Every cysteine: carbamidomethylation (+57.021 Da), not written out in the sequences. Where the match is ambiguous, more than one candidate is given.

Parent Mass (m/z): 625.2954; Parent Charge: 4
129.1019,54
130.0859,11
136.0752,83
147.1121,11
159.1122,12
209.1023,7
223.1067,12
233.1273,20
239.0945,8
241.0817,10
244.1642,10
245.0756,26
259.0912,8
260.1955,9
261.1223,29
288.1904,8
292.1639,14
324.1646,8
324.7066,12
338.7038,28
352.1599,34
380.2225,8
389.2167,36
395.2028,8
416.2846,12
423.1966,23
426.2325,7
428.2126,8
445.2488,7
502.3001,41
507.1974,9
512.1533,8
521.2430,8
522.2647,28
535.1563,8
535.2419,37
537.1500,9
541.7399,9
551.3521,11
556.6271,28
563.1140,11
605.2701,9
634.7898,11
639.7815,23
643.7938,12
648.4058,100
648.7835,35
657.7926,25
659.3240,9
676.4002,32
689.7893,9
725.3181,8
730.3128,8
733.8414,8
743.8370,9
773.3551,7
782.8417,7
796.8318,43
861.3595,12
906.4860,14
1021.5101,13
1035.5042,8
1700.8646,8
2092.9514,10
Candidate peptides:
#1 [+27.9949]-SVHAVHSHADGTSYDEEPYKIK (prob. 75%)
#2 S[+27.9949]VHAVHSHADGTSYDEEPYKIK (prob. 10%)
Protein match: Dolichyl-diphosphooligosaccharide--protein glycosyltransferase subunit WBP1 (WBP1, P33767); Residues: 266-287; Precursor neutral mass: 2497.152 Da
Annotated peaks for the leading candidate: 129.1019 = y1-H2O | 130.0859 = y1-NH3 | 136.0752 = imm. Y | 147.1121 = y1 | 209.1023 = internal HA | 233.1273 = internal PY-CO | 241.0817 = internal EE-H2O | 245.0756 = internal DE | 259.0912 = internal EE | 260.1955 = y2 | 261.1223 = internal PY | 292.1639 = internal YK | 324.1646 = a3 | 324.7066 = y5^2 | 352.1599 = b3 | 380.2225 = y6-H2O^2 | 389.2167 = internal PYK | 395.2028 = a4 | 423.1966 = b4 | 502.3001 = internal PYKI | 522.2647 = b5 | 535.2419 = b10^2 | 551.3521 = y4 | 605.2701 = b12-H2O^2 | 648.4058 = y5 | 648.7835 = b13-H2O^2 | 657.7926 = b13^2 | 659.3240 = b6 | 730.3128 = b14-H2O^2 | 796.8318 = b15^2 | 861.3595 = b16^2 | 906.4860 = y7 | 1021.5101 = y8

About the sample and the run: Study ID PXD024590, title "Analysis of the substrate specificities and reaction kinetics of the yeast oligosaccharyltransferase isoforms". Sample origin: Saccharomyces cerevisiae. The sample: strain: BY4742 derivative; material: purified oligosaccharyltransferase complex; genotype: OST3 complex only (ost6 deletion, OST3 overexpression, OST4-1D4 tag); extract: tryptic peptides, EndoH deglycosylated. enzyme=trypsin. Data were collected with HCD fragmentation on Q Exactive.